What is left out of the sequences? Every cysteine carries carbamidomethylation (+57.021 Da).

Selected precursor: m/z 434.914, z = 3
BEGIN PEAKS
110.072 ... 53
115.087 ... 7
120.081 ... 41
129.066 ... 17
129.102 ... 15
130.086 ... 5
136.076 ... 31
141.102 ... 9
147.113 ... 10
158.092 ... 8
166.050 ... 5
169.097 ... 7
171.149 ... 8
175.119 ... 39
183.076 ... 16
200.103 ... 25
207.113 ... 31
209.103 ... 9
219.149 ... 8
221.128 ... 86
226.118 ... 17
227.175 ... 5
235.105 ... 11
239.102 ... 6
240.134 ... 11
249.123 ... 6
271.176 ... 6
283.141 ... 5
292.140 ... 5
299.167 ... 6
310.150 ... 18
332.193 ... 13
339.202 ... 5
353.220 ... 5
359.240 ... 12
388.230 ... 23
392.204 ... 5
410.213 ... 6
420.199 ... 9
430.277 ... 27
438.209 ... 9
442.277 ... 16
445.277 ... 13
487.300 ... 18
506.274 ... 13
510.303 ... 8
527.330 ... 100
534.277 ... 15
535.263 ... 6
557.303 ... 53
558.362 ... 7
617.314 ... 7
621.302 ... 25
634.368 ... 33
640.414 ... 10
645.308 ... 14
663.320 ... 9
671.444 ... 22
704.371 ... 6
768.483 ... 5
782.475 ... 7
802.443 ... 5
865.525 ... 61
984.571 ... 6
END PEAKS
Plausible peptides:
- GATAHPQLPAALR	99%
PTMs: none
Intensity explained: 40%
Cleavages seen: 8 of 12
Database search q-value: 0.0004
Protein's organism: Spodoptera frugiperda
Order taken from the database: G1-A2, T3-H5, A11-L12
Assigned peaks: 175.12 [y1], 359.24 [y3], 430.28 [y4], 527.33 [y5], 640.41 [y6], 865.53 [y8], 129.07 [b2], 438.21 [b5], 535.26 [b6], 663.32 [b7], 158.09 [y1-NH3], 271.18 [y2-NH3], 510.30 [y5-NH3], 283.14 [b4-H2O], 420.20 [b5-H2O], 645.31 [b7-H2O], 410.21 [a5], 240.13 [internal-PAA], 292.14 [internal-TAH-H2O], 310.15 [internal-TAH], 339.20 [internal-PQL], 353.22 [internal-LPAA], 110.07 [imm(H)]

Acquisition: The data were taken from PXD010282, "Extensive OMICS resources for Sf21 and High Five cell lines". The study covers Spodoptera frugiperda and Trichoplusia ni. Experimental condition: strain: Sf21; material: cells; extract: tryptic peptides, high pH reversed-phase prefractionated; method: MaxQuant Andromeda peak list, HCD FTMS. Peptides were produced with trypsin as the protease. Fragments with a clear isotope pattern were recalculated as singly charged ions.